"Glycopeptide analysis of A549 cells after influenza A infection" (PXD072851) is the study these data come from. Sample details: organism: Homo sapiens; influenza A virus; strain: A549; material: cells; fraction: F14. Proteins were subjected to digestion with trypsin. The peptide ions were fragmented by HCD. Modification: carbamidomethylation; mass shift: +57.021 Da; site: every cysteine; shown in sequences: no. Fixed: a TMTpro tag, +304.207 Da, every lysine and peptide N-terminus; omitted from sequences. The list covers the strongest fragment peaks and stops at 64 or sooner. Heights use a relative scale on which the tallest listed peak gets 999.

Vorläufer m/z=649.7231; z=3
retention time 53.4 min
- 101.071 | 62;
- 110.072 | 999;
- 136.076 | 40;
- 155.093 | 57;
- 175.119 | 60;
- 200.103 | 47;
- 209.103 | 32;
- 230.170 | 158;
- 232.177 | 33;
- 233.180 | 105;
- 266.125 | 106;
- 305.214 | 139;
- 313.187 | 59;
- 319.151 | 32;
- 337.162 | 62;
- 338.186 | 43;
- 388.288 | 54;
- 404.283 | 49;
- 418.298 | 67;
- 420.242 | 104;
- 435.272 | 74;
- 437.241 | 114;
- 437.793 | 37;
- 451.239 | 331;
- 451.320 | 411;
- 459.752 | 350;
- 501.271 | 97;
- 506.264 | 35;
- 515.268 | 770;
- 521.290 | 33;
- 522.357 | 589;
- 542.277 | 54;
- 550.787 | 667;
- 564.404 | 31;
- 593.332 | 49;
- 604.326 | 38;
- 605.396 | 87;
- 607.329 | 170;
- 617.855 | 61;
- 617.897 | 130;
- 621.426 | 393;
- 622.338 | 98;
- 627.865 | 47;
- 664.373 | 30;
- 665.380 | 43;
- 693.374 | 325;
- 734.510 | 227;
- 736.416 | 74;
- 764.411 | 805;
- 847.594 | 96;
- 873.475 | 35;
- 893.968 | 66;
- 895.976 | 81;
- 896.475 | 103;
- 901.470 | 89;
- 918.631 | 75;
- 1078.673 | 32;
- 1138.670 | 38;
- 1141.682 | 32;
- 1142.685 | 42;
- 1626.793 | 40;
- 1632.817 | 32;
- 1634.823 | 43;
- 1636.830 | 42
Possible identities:
* DTTAAHQALLVAK | firm
PTMs: only the fixed ones; Molecular formula: C74[13C]14H149N19[15N]4O25; Monoisotopic mass: 1946.1446 Da; Precursor mass error: +1.5 ppm; Bonds covered: 12 of 12; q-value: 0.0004; From protein: Solute carrier family 12 member 7 (SLC12A7, Q9Y666); Protein positions: 817-829; Measured neutral mass: 1946.147 Da; Stretches of unproven order: none
Peak annotations:
- 101.071 | 62 Imm-Q;
- 110.072 | 999 Imm-H;
- 136.076 | 40 unknown;
- 155.093 | 57 unknown;
- 175.119 | 60 unknown;
- 200.103 | 47 internal QA;
- 209.103 | 32 internal AH;
- 230.170 | 158 unknown;
- 232.177 | 33 unknown;
- 233.180 | 105 unknown;
- 266.125 | 106 internal HQ;
- 305.214 | 139 intact tag;
- 313.187 | 59 internal QAL;
- 319.151 | 32 unknown;
- 337.162 | 62 internal AHQ;
- 338.186 | 43 unknown;
- 388.288 | 54 unknown;
- 404.283 | 49 unknown;
- 418.298 | 67 unknown;
- 420.242 | 104 b1+;
- 435.272 | 74 unknown;
- 437.241 | 114 unknown;
- 437.793 | 37 unknown;
- 451.239 | 331 b6++;
- 451.320 | 411 y1+;
- 459.752 | 350 unknown;
- 501.271 | 97 unknown;
- 506.264 | 35 b7-H2O++;
- 515.268 | 770 b7++;
- 521.290 | 33 b2+;
- 522.357 | 589 y2+;
- 542.277 | 54 b8-NH3++;
- 550.787 | 667 b8++;
- 564.404 | 31 unknown;
- 593.332 | 49 unknown;
- 604.326 | 38 b3-H2O+;
- 605.396 | 87 unknown;
- 607.329 | 170 b9++;
- 617.855 | 61 unknown;
- 617.897 | 130 unknown;
- 621.426 | 393 y3+;
- 622.338 | 98 b3+;
- 627.865 | 47 unknown;
- 664.373 | 30 unknown;
- 665.380 | 43 a4+;
- 693.374 | 325 b4+;
- 734.510 | 227 y4+;
- 736.416 | 74 a5+;
- 764.411 | 805 b5+;
- 847.594 | 96 y5+;
- 873.475 | 35 a6+;
- 893.968 | 66 unknown;
- 895.976 | 81 unknown;
- 896.475 | 103 unknown;
- 901.470 | 89 b6+;
- 918.631 | 75 y6+;
- 1078.673 | 32 unknown;
- 1138.670 | 38 unknown;
- 1141.682 | 32 unknown;
- 1142.685 | 42 unknown;
- 1626.793 | 40 unknown;
- 1632.817 | 32 unknown;
- 1634.823 | 43 unknown;
- 1636.830 | 42 unknown